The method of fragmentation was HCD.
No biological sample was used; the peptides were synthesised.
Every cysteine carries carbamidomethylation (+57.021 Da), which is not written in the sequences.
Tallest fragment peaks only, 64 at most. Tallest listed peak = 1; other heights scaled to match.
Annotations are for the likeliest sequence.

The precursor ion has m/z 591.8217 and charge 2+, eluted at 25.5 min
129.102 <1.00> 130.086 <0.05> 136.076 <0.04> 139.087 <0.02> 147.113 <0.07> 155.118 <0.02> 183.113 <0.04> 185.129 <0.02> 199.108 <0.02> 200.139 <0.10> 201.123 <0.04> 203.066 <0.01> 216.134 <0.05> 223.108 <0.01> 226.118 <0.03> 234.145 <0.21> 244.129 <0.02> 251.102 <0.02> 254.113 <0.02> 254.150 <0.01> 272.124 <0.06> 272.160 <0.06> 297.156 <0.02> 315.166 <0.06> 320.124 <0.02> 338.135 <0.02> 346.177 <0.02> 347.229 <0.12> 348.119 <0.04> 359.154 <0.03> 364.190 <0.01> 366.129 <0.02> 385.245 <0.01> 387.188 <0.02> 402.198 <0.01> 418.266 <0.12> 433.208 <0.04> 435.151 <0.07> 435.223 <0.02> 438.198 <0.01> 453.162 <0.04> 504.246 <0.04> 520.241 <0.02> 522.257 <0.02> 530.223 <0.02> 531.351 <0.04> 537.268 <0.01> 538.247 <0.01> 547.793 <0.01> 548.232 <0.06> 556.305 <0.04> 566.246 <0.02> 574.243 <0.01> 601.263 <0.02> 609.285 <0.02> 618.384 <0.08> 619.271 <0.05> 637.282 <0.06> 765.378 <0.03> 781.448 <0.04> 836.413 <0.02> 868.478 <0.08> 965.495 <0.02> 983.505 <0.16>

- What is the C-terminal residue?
  Lysine, K.

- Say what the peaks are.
  * 129.102 = y1-H2O
* 234.145 = y2
* 983.505 = y9
* 418.266 = y4
* 347.229 = y3
* 200.139 = b2
* 618.384 = y6
* 868.478 = y8
* 147.113 = y1
* 272.160 = int. SLA
* 315.166 = b3
* 548.232 = b5-NH3
* 216.134 = y2-H2O
* 130.086 = y1-NH3
* 453.162 = int. DSYS
* 183.113 = b2-NH3
* 781.448 = y7
* 531.351 = y5
* 556.305 = y10²⁺
* 136.076 = Imm-Y
* 348.119 = int. DSY-H2O
* 201.123 = int. SL
* 765.378 = b7
* 320.124 = int. SYS-H2O
* 297.156 = b3-H2O
* 251.102 = int. SY
* 338.135 = int. SYS
* 836.413 = b8
* 244.129 = int. KD
* 366.129 = int. DSY
* 965.495 = y9-H2O
* 435.223 = int. YSLA
* 346.177 = int. YSL-H2O
* 185.129 = int. LA
* 385.245 = int. SLAL
* 402.198 = b4
* 547.793 = y10-NH3²⁺
* 223.108 = int. SY-CO
* 254.150 = int. SLA-H2O
* 364.190 = int. YSL
* 203.066 = int. DS

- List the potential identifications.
  AKDSYSLALSK
Reliability: secure, 99%